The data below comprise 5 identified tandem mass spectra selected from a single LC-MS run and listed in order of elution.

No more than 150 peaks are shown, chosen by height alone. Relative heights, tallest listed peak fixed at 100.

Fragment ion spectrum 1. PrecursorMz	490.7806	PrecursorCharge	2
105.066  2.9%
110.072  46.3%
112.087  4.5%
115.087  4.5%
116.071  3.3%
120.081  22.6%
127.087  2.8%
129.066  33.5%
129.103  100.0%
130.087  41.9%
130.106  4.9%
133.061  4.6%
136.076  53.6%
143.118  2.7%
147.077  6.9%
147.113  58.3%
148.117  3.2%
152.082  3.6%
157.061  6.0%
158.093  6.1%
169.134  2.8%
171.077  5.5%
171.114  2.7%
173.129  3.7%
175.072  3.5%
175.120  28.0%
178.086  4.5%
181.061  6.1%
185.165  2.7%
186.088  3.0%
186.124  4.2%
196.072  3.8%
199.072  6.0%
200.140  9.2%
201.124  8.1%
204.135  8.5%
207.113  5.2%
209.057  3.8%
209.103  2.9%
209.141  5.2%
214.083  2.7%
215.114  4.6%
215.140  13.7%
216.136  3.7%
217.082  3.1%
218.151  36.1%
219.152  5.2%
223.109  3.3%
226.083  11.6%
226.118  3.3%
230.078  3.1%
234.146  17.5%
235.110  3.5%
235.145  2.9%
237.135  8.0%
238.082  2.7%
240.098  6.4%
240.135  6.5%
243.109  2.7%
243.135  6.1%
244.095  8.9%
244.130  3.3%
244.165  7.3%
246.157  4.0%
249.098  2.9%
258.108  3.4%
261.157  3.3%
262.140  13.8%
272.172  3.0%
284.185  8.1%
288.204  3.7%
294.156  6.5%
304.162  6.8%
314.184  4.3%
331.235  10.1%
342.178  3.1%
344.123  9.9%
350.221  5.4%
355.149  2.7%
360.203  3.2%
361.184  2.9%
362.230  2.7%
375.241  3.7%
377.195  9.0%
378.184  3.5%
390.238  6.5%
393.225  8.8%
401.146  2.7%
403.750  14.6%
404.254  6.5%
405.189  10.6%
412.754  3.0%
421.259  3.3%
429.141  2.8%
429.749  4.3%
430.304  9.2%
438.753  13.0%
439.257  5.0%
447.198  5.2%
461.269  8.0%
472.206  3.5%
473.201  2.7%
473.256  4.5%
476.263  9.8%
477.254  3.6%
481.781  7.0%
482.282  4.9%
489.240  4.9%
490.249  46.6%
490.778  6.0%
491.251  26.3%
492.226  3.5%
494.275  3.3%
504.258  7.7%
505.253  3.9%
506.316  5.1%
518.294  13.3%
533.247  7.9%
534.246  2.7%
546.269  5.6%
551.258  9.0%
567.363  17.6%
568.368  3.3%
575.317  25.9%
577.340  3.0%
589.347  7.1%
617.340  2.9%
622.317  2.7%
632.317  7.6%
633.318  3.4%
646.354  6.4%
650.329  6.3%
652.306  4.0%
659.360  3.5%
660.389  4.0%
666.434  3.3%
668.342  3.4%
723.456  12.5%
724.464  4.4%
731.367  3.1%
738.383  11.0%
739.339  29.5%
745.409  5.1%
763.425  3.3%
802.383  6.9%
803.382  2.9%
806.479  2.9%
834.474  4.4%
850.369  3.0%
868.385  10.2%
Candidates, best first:
#1 SST[-18.0106]GVHVIAK | probable, 90%
Fragment matches:
mz,ion
147.113,y1
218.151,y2
331.235,y3
430.304,y4
567.363,y5
284.185,y5++
666.434,y6
723.456,y7
362.230,y7++
403.750,y8++
175.072,b2
258.108,b3
551.258,b6
650.329,b7
129.103,y1-H2O
130.087,y1-NH3
200.140,y2-H2O
201.124,y2-NH3
438.753,y9-NH3++
157.061,b2-H2O
240.098,b3-H2O
533.247,b6-H2O
632.317,b7-H2O
745.409,b8-H2O
147.077,a2
481.781,prec-H2O++
490.778,prec++
240.135,T[-18.0106]GV internal
294.156,GVH internal
350.221,HVI internal
377.195,T[-18.0106]GVH internal
393.225,GVHV internal
421.259,HVIA internal
110.072,Imm-H
130.106,y1-H2O isotope
148.117,y1 isotope
219.152,y2 isotope
404.254,y8++ isotope
439.257,y9-NH3++ isotope
482.282,prec-H2O++ isotope
534.246,b6-H2O isotope
568.368,y5 isotope
633.318,b7-H2O isotope
724.464,y7 isotope

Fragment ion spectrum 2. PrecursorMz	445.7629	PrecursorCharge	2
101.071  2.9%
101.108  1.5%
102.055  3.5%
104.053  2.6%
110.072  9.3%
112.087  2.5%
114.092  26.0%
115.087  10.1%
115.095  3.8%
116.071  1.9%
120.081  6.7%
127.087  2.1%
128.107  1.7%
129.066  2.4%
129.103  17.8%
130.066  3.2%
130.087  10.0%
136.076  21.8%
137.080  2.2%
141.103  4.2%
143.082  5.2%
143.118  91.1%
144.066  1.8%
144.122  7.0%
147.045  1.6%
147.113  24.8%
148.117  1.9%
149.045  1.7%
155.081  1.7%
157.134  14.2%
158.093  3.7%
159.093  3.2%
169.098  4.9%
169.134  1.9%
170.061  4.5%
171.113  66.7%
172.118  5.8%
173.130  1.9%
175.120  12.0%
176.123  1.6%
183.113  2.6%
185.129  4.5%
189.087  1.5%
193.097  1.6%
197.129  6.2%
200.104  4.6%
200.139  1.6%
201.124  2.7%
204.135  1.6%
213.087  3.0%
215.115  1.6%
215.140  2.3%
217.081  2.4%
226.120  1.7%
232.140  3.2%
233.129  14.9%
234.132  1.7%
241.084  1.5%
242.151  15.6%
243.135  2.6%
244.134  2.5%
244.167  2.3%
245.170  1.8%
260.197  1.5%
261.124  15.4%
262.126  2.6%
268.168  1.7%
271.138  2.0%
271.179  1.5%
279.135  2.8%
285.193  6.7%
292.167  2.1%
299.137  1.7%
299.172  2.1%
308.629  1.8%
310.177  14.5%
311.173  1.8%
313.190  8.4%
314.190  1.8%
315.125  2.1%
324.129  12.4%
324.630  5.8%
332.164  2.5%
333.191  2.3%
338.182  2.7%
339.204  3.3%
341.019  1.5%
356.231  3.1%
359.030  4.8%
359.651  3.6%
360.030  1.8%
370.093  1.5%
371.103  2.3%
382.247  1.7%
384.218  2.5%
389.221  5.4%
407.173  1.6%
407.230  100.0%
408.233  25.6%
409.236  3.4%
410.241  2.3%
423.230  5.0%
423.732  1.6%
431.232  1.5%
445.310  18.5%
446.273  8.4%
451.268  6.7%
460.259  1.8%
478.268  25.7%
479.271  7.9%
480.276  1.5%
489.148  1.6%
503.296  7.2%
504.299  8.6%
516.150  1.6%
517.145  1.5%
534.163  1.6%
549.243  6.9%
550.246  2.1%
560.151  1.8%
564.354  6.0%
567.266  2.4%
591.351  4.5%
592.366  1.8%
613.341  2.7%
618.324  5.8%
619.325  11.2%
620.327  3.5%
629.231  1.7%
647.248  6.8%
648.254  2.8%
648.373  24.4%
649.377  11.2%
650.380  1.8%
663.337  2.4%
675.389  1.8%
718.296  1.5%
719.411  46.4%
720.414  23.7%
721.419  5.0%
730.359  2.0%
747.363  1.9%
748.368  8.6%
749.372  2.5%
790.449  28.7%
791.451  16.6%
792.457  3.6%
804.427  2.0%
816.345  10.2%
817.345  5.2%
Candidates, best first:
#1 VAAGLAPYK selected as M+1 | confident, 99%
Fragment matches:
mz,ion
147.113,y1
310.177,y2
407.230,y3
478.268,y4
591.351,y5
648.373,y6
719.411,y7
790.449,y8
171.113,b2
242.151,b3
299.172,b4
129.103,y1-H2O
130.087,y1-NH3
292.167,y2-H2O
389.221,y3-H2O
460.259,y4-H2O
143.118,a2
271.179,a4
101.071,AG-CO internal
115.087,AA-CO internal
129.066,AG internal
141.103,AP-CO internal
143.082,AA internal
157.134,LA-CO internal
169.098,AP internal
185.129,LA internal
200.104,AAG internal
233.129,PY-CO internal
261.124,PY internal
313.190,AAGL internal
332.164,APY internal
339.204,GLAP internal
101.108,Imm-K
136.076,Imm-Y
137.080,Imm-Y isotope
144.122,a2 isotope
148.117,y1 isotope
172.118,b2 isotope
234.132,PY-CO internal isotope
262.126,PY internal isotope
408.233,y3 isotope
409.236,y3 2nd isotope
479.271,y4 isotope
480.276,y4 2nd isotope
649.377,y6 isotope
650.380,y6 2nd isotope
720.414,y7 isotope
721.419,y7 2nd isotope
791.451,y8 isotope
792.457,y8 2nd isotope

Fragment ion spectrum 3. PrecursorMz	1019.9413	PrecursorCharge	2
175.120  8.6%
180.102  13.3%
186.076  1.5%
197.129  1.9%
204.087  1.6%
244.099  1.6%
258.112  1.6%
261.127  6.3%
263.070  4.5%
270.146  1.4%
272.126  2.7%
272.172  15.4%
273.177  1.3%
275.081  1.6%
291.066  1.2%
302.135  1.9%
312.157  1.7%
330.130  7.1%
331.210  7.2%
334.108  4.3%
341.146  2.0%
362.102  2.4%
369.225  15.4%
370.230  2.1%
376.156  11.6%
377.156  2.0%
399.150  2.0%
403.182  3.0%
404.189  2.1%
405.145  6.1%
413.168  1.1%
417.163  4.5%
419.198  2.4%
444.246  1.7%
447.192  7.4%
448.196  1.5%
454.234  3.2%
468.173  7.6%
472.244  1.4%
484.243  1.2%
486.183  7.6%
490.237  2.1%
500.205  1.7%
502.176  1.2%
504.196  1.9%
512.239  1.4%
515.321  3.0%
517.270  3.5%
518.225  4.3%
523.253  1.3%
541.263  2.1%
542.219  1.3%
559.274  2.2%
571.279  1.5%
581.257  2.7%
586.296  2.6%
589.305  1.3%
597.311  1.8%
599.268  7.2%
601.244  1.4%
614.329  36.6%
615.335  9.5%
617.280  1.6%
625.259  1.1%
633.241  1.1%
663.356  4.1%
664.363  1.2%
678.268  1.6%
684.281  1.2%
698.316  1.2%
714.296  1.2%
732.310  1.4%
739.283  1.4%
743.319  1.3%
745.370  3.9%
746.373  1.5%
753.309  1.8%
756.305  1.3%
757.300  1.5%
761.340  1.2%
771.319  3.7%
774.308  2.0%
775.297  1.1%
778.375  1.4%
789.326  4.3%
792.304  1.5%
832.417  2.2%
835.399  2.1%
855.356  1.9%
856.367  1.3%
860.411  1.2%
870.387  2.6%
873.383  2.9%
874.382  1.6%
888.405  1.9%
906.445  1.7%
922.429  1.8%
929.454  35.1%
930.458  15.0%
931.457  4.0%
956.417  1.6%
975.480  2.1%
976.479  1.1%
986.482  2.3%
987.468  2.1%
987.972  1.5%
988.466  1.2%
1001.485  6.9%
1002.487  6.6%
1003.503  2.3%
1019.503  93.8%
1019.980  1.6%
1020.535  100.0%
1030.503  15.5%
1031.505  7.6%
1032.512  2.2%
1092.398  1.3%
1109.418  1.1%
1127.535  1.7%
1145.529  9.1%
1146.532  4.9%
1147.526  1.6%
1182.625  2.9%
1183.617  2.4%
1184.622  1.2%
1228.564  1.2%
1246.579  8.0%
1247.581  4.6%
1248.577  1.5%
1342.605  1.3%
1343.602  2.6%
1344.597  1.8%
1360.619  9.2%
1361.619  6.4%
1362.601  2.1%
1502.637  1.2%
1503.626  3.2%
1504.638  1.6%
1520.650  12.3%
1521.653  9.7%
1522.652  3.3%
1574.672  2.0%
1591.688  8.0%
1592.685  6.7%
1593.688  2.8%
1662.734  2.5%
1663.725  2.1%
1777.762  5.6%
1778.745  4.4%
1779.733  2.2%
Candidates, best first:
#1 IM[+15.9949]DAAC[+57.0215]NTDTPSMPGEGVR selected as M+1 | confident, 99%
Fragment matches:
mz,ion
175.120,y1
331.210,y3
517.270,y5
614.329,y6
745.370,y7
929.454,y9
1030.503,y10
1145.529,y11
1246.579,y12
1360.619,y13
1520.650,y14
1591.688,y15
1662.734,y16
1777.762,y17
261.127,b2
376.156,b3
447.192,b4
518.225,b5
678.268,b6
792.304,b7
1109.418,b10
1228.564,y12-H2O
1342.605,y13-H2O
1343.602,y13-NH3
1502.637,y14-H2O
1503.626,y14-NH3
1574.672,y15-NH3
197.129,b2-CH4SO
312.157,b3-CH4SO
454.234,b5-CH4SO
1092.398,b10-NH3
419.198,a4
490.237,a5
258.112,DAA internal
263.070,M[+15.9949]D internal
275.081,C[+57.0215]N internal
334.108,M[+15.9949]DA internal
341.146,PGEG internal
405.145,M[+15.9949]DAA internal
377.156,b3 isotope
448.196,b4 isotope
615.335,y6 isotope
746.373,y7 isotope
930.458,y9 isotope
931.457,y9 2nd isotope
1031.505,y10 isotope
1032.512,y10 2nd isotope
1146.532,y11 isotope
1147.526,y11 2nd isotope
1247.581,y12 isotope
1248.577,y12 2nd isotope
1344.597,y13-NH3 isotope
1361.619,y13 isotope
1504.638,y14-NH3 isotope
1521.653,y14 isotope
1522.652,y14 2nd isotope
1592.685,y15 isotope
1593.688,y15 2nd isotope
1663.725,y16 isotope

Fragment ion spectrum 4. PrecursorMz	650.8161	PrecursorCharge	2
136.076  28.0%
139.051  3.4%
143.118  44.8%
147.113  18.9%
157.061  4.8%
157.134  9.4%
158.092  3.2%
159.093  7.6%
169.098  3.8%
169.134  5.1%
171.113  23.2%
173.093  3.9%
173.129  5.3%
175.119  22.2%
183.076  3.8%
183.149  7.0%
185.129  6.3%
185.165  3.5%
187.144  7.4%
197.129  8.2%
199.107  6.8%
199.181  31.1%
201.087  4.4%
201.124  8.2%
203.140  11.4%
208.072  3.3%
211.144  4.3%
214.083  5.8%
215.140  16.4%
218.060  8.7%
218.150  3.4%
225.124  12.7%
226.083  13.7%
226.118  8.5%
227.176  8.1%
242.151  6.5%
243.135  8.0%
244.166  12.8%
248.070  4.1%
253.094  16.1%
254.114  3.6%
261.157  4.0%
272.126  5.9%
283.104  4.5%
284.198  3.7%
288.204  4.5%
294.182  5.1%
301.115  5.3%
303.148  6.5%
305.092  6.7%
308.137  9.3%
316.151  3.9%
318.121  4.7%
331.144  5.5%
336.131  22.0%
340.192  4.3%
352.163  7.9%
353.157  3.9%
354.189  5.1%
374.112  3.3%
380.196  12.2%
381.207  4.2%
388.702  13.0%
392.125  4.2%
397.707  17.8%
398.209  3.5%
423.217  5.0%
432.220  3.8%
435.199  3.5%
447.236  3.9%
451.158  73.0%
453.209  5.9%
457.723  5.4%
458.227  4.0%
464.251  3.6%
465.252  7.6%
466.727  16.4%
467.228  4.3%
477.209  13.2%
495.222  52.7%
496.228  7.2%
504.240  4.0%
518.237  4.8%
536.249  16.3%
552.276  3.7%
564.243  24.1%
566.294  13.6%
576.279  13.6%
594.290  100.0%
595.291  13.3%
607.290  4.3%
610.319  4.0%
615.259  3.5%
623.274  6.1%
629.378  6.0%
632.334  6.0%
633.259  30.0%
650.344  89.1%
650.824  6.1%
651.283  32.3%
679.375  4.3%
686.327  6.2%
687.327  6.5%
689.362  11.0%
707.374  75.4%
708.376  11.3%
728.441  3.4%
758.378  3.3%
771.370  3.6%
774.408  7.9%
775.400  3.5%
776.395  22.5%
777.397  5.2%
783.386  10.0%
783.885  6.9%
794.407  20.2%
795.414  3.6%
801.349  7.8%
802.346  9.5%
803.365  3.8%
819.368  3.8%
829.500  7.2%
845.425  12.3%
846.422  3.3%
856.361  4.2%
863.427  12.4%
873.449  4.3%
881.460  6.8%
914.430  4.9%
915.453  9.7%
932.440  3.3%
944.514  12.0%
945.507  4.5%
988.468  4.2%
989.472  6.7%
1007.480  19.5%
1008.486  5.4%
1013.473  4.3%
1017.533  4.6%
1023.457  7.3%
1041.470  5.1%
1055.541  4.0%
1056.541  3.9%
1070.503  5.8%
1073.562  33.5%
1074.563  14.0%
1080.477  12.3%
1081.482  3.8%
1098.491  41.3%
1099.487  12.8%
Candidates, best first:
#1 [+42.0106]-SIHDVISSC[+57.0215]GIA | probable, 85%
Fragment matches:
mz,ion
203.140,y2
243.135,b2
380.196,b3
495.222,b4
594.290,b5
707.374,b6
354.189,b6++
794.407,b7
397.707,b7++
1041.470,b9
1098.491,b10
185.129,y2-H2O
242.151,y3-H2O
225.124,b2-H2O
477.209,b4-H2O
576.279,b5-H2O
689.362,b6-H2O
776.395,b7-H2O
388.702,b7-H2O++
863.427,b8-H2O
432.220,b8-H2O++
1023.457,b9-H2O
1080.477,b10-H2O
215.140,a2
467.228,a4
566.294,a5
679.375,a6
1013.473,a9
1070.503,a10
305.092,SC[+57.0215]G internal
331.144,C[+57.0215]GI internal
352.163,HDV internal
392.125,SSC[+57.0215]G internal
398.209,b7++ isotope
496.228,b4 isotope
595.291,b5 isotope
708.376,b6 isotope
777.397,b7-H2O isotope
795.414,b7 isotope
1081.482,b10-H2O isotope
1099.487,b10 isotope

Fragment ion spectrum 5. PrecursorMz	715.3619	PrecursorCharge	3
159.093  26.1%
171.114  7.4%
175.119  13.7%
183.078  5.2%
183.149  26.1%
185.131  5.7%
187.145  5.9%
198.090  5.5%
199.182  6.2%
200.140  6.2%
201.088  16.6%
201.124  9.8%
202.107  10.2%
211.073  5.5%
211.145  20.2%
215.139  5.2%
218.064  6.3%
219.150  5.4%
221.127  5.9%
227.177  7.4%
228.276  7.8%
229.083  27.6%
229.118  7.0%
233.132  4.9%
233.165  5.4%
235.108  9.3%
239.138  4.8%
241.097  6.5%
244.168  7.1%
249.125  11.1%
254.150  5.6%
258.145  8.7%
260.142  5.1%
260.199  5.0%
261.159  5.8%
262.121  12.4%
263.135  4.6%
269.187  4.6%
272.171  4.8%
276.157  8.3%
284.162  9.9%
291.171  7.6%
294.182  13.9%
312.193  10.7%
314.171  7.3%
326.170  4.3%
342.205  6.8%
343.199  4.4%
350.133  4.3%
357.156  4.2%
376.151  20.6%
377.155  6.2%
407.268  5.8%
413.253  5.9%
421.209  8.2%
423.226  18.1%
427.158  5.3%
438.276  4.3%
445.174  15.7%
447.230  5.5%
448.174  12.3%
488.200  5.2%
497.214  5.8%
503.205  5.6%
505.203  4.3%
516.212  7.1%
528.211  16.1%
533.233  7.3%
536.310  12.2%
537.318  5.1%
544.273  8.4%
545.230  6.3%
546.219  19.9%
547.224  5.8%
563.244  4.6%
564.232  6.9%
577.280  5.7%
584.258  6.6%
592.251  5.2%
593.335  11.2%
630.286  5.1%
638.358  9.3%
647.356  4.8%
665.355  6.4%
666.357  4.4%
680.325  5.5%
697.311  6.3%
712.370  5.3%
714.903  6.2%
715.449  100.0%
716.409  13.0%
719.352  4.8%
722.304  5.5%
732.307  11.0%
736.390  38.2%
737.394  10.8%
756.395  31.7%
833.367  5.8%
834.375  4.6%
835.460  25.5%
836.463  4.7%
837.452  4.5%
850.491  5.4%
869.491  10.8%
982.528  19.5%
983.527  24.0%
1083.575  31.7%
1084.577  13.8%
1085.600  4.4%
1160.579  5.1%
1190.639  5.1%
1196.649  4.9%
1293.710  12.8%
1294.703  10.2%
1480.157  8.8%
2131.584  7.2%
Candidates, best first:
#1 [+42.0106]-ADFSTWTPLTFVAELFEK | probable, 85%
Fragment matches:
mz,ion
276.157,y2
423.226,y3
536.310,y4
665.355,y5
736.390,y6
835.460,y7
982.528,y8
1083.575,y9
1293.710,y11
647.356,y11++
229.083,b2
376.151,b3
564.232,b5
258.145,y2-H2O
260.142,y4-NH3++
638.358,y11-H2O++
211.073,b2-H2O
445.174,b4-H2O
546.219,b5-H2O
732.307,b6-H2O
201.088,a2
294.182,TPL-H2O internal
312.193,TPL internal
314.171,AEL internal
350.133,DFS internal
159.093,Imm-W
377.155,b3 isotope
537.318,y4 isotope
547.224,b5-H2O isotope
666.357,y5 isotope
737.394,y6 isotope
836.463,y7 isotope
983.527,y8 isotope
1084.577,y9 isotope
1294.703,y11 isotope

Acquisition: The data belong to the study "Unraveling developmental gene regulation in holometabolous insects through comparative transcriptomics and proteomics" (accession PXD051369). Taxon: Bombyx mori. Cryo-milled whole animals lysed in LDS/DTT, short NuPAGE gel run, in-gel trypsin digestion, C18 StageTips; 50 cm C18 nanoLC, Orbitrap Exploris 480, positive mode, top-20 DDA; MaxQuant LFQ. Recorded for this sample: material: whole animal; time: pupa, day 3 post-pupation; stage: pupa. Proteins were digested with trypsin. How were the spectra acquired? On Orbitrap Exploris 480, using HCD.